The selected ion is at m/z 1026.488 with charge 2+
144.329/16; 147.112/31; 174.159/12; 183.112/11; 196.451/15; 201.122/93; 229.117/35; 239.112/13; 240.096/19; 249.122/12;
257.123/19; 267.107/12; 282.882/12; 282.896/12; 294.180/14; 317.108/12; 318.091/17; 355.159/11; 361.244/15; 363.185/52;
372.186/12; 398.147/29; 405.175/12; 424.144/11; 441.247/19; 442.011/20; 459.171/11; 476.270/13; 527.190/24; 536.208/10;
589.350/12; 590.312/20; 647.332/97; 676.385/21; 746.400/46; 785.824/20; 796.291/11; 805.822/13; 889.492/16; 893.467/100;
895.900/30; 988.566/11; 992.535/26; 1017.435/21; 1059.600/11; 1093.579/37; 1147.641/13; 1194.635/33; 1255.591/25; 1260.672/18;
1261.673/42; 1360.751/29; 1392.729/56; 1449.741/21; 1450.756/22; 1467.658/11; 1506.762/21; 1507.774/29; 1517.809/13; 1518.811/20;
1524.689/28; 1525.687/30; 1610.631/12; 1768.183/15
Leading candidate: DIDDSGGPTTTVFVGNISEK, probability 0.99
Modifications: none; Share of listed intensity explained: 51%; Bond coverage: 15 of 19; Source protein: RNA binding motif protein 25 (RBM25, A0A671YLF9); Location: 69-88; Taxon: Sparus aurata; Precursor neutral mass: 2050.961 Da; Order taken from the database: D1-I2, P8-T9, S18-E19
Ions assigned: 893.467 [y8] | 647.332 [y6] | 201.122 [a2] | 1392.729 [y13] | 363.185 [y3] | 746.400 [y7] | 1093.579 [y10] | 229.117 [b2] | 1194.635 [y11] | 147.112 [y1] | 1507.774 [y15 iso1] | 992.535 [y9] | 1450.756 [y14 iso1] | 1506.762 [y15] | 1449.741 [y14] | 590.312 [y5] | 318.091 [internal DDS] | 476.270 [y4] | 317.108 [internal DSGG] | 372.186 [internal GNIS] | 459.171 [b4]

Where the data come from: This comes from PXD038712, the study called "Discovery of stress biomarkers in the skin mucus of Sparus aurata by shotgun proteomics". The sample under study is from Sparus aurata. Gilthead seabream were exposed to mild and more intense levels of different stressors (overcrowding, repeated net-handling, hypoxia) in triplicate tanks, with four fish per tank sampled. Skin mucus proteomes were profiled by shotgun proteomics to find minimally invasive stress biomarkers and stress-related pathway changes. Conditions of this sample: material: skin mucus; treatment: repeated net-handling. The protease here was trypsin. Mass spectrometer used: Q Exactive.